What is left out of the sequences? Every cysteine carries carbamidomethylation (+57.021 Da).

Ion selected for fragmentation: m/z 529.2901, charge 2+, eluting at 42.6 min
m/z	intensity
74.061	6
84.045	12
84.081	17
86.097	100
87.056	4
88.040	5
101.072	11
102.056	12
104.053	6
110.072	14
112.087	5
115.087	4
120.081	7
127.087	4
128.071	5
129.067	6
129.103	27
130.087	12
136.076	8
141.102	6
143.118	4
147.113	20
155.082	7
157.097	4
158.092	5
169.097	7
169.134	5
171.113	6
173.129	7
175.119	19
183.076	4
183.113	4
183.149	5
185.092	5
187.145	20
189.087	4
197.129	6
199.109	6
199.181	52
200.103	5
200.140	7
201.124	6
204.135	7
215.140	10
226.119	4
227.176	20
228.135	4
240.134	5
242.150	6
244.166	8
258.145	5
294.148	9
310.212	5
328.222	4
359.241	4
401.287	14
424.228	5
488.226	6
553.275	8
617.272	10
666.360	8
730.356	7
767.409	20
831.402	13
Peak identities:
y1 +K: 147.11
y2 +M[Oxidation]: 294.15
y4 +GH: 488.23
y5 +E: 617.27
y6 +L: 730.36
y7 +T: 831.40
b2 +LL: 227.18
b3 +T: 328.22
y1-H2O: 129.10
y1-NH3: 130.09
y4-CH4SO: 424.23
y5-CH4SO: 553.28
y6-CH4SO: 666.36
y7-CH4SO: 767.41
b3-H2O: 310.21
a2: 199.18
int(LT-CO): 187.15
int(LT-H2O): 197.13
int(LT): 215.14
immonium T: 74.06
immonium E-H2O: 84.05
immonium K-NH3: 84.08
immonium L/I: 86.10
immonium E: 102.06
immonium M: 104.05
immonium H: 110.07
Proposed peptide: LLTLEGHM[Oxidation]K
Posterior probability: 0.99
Modified residues: oxidation on M8
Molecular formula: C46H80N12O14S
Calculated mass: 1056.5638 Da
Intensity explained: 65%
Bond coverage: 6 of 8
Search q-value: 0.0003
Organism: Caenorhabditis elegans

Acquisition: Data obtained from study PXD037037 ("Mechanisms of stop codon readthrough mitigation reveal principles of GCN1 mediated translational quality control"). Organisms in this study: Caenorhabditis elegans and Homo sapiens. Proteolytic enzyme: trypsin. Acquired on Q Exactive HF with HCD.